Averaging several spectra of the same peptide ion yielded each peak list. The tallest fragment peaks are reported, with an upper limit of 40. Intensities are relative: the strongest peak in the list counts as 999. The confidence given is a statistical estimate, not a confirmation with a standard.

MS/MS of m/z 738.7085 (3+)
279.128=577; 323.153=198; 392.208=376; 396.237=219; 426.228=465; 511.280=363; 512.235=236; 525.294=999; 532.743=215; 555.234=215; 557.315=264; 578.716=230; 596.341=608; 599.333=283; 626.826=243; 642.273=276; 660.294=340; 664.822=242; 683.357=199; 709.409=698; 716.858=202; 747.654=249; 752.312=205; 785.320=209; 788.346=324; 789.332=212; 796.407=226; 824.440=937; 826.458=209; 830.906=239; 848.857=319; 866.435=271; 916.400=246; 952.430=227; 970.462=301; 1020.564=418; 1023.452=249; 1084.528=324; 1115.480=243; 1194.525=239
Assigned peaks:
y(2)	279.13
y(3)	392.21
b(5)	426.23
b(6)	525.29
b(7)	596.34
b(8)	709.41
b(9)	824.44
b(11)	1020.56
y(10)	1194.53
Call: TGAPVVALDPVQQSDLC[Carbamidomethyl]ALPY 90%
PTMs: carbamidomethylation on C17; Chemical formula: C98H156N24O32S; Calculated monoisotopic mass: 2213.1038 Da; Backbone bonds with an ion: 8 of 20; Order taken from the database: T1-V5, P10-V11, Q12-A18, P20-Y21

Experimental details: The sample under study is from Zea mays. Fragmentation: CID.